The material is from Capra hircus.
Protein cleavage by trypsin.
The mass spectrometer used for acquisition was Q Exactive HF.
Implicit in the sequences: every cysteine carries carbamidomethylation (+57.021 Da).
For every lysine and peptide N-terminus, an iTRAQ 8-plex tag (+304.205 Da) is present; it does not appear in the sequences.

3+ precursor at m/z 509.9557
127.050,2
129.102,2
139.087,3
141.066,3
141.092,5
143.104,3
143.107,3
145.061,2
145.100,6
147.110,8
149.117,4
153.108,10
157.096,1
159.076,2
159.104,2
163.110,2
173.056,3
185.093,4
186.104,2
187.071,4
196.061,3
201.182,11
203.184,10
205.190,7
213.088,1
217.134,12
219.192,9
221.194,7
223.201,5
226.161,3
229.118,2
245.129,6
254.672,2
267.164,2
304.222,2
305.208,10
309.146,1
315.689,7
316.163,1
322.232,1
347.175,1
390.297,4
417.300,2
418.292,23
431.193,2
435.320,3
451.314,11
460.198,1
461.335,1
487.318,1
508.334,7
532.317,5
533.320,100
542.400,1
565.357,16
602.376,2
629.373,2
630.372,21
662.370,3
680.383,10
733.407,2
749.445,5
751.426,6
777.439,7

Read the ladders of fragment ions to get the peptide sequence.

From precursor m/z 509.9557 and charge 3+, the neutral mass comes to 1526.845 Da.

The y series is read from the C-terminus and starts from water plus a proton (19.018):
y1 451.314: +432.296 = K(+304.21)
y2 508.334: +57.020 = G
y3 565.357: +57.023 = G
y4 680.383: +115.026 = D
y5 751.426: +71.043 = A
Remaining mass between the last y ion and MH+: 776.43 = an unassigned stretch

Here is the b series, read from the N-terminus and starting from a proton (1.007):
b1 418.292: +417.285 = L/I with the terminal +304.21
b2 533.320: +115.028 = D
b3 630.372: +97.052 = P
b4 777.439: +147.067 = F

So the match is LDPFADGGK, and its mass works out to 1526.855 Da. The steps do not tell L from I, so the letters chosen there are not shown by the ladders.

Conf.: 0.99
Peak identities:
145.061	int. DG-28
159.076	int. AD-28
173.056	int. DG
187.071	int. AD
217.134	int. PF-28
226.161	y1(2+)
245.129	int. PF
254.672	y2(2+)
305.208	whole tag
316.163	int. PFA
390.297	a1
418.292	b1
431.193	int. DPFA
451.314	y1
508.334	y2
533.320	b2
565.357	y3
602.376	a3
630.372	b3
662.370	y4-18
680.383	y4
733.407	y5-18
749.445	a4
751.426	y5
777.439	b4